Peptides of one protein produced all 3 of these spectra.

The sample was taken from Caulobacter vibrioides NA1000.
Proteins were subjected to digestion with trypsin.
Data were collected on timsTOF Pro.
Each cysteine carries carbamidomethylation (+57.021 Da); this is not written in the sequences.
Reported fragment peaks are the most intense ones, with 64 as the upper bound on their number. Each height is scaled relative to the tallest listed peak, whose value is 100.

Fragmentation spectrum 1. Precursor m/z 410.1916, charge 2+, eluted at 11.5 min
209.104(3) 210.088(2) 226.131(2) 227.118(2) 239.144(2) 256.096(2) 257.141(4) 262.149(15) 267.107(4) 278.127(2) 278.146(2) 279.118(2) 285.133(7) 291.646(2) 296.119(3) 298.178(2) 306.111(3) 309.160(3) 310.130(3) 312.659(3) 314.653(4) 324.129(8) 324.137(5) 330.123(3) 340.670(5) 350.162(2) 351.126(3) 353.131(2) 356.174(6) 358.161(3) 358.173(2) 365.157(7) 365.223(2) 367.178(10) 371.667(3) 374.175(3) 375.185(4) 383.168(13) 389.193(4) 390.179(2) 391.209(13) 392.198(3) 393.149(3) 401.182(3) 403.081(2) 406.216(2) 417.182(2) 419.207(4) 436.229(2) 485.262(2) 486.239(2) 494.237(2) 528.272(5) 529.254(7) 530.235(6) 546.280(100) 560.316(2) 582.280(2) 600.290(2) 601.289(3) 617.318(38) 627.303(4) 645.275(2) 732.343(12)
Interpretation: SDAHFSR
Est. probability: 0.98
Could also be: none in contention
Peaks accounted for: y4 = 546.280 | y5 = 617.318 | y2 = 262.149 | y3-18 = 391.209 | y6 = 732.343 | int. DAH = 324.129 | y4-17 = 529.254 | int. HF = 285.133 | int. AHF = 356.174 | y4-18 = 528.272 | int. HF-28 = 257.141 | int. AH = 209.104 | y3-17 = 392.198 | precursor-18^2+ = 401.182 | y6-17^2+ = 358.161 | b4-18 = 393.149 | y5^2+ = 309.160 | b3-18 = 256.096 | y5-17 = 600.290 | b6 = 645.275

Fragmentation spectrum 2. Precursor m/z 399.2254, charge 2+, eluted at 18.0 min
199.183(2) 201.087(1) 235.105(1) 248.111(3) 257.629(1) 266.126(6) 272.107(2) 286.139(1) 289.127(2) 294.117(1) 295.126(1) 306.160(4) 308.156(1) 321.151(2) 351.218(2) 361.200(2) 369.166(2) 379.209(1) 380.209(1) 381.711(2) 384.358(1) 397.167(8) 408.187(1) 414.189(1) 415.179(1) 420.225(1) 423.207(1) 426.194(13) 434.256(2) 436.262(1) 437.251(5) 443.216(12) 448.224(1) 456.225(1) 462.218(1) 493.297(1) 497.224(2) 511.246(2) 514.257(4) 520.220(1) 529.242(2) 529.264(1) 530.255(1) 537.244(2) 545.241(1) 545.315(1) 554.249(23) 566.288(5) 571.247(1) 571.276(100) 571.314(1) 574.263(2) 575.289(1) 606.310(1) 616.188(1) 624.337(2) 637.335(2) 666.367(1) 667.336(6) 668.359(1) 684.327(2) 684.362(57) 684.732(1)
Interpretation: ILGAHMR
Est. probability: 0.99
Could also be: none in contention
Peaks accounted for: y5 = 571.276 | y6 = 684.362 | y5-17 = 554.249 | y3-17 = 426.194 | y3 = 443.216 | int. GAHM = 397.167 | y6-17 = 667.336 | int. GAH = 266.126 | y2 = 306.160 | y4 = 514.257 | a2 = 199.183 | y4-17 = 497.224 | y5^2+ = 286.139 | int. LGAH = 379.209 | y4^2+ = 257.629

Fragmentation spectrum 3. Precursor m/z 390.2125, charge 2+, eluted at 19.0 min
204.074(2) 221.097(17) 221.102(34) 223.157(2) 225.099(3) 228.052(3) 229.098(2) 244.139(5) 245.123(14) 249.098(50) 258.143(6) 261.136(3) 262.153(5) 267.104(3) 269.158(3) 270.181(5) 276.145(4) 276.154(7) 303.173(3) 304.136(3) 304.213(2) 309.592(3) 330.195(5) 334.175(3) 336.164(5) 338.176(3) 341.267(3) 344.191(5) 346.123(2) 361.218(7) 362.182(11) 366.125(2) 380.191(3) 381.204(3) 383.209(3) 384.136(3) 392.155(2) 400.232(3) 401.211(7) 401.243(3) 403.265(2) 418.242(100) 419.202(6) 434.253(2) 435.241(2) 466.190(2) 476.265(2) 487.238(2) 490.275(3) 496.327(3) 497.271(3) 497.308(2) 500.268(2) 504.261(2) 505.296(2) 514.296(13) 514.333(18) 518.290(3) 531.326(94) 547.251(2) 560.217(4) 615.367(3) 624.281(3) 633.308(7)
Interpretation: (pyro)-QHLGVSR
Est. probability: 0.98
Could also be: none in contention
Peaks accounted for: y4 = 418.242 | y5 = 531.326 | b2 = 249.098 | a2 = 221.102 | y2-17 = 245.123 | y5-17 = 514.296 | b3 = 362.182 | y4-17 = 401.211 | y3 = 361.218 | b4 = 419.202 | y2-18 = 244.139 | int. LGV = 270.181 | y3-17 = 344.191 | y2 = 262.153 | y4-18 = 400.232 | precursor-18^2+ = 381.204 | b5-18 = 500.268

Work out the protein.
FeaR-family transcriptional regulator (CCNA_00750, A0A0H3C670).

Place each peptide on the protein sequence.
ILGAHMR (161-167), QHLGVSR (238-244), SDAHFSR (294-300).

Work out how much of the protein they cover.
21 out of 342 residues (6%).